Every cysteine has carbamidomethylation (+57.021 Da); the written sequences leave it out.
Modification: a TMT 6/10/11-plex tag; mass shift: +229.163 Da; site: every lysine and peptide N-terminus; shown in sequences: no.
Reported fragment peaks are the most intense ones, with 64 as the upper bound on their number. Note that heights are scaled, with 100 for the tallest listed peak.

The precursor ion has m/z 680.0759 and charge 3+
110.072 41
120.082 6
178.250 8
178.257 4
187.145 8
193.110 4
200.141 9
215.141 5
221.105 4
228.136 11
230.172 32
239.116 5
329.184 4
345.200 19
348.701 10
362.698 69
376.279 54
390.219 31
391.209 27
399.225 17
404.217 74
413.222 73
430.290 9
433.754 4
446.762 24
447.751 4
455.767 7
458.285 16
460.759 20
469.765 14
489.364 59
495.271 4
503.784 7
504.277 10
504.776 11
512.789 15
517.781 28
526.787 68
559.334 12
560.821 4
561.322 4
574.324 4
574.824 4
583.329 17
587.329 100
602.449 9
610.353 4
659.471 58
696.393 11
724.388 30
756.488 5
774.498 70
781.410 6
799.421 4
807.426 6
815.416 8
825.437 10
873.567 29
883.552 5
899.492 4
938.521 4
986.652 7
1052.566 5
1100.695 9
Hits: {"DIEHTLNLVDGILK": "99%"}
Mods: only the fixed ones
Chemical formula: C86[13C]8H158N20[15N]2O27
Theoretical neutral mass: 2037.1876 Da
Error: +9.0 ppm
Intensity explained: 83%
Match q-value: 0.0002
Protein match: Peptidase M42 family protein (Dhaf_2767, B8FX72)
Protein's organism: Desulfitobacterium hafniense
Measured neutral mass: 2037.206 Da
Assigned peaks: {"587.329": "b3", "404.217": "b5-H2O++", "413.222": "b5++", "774.498": "y5", "362.698": "b4++", "526.787": "b7++", "489.364": "y2", "659.471": "y4", "376.279": "y1", "110.072": "imm(H)", "230.172": "intact tag", "724.388": "b4", "873.567": "y6", "517.781": "b7-H2O++", "460.759": "b6-H2O++", "345.200": "b1", "399.225": "internal DGIL", "583.329": "b8++", "458.285": "b2", "469.765": "b6++", "559.334": "a3", "228.136": "internal LN", "696.393": "a4", "825.437": "b5", "430.290": "a2", "602.449": "y3", "1100.695": "y8", "200.141": "internal LN-CO", "187.145": "internal TL-CO", "986.652": "y7", "807.426": "b5-H2O", "1052.566": "b7", "756.488": "y5-H2O", "215.141": "internal TL", "239.116": "internal HT", "574.824": "b8-H2O++ isotope", "329.184": "internal TLN", "938.521": "b6", "221.105": "internal HT-H2O", "574.324": "b8-H2O++"}

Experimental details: The sample was sourced from Desulfitobacterium hafniense DCB-2. Experimental condition: strain: DCB-2; material: cells; extract: OFF-Gel peptide fraction; fraction: 02. The peptides come from proteins digested with trypsin. The peptide ions were fragmented by HCD; the mass spectrometer was Orbitrap Fusion Lumos.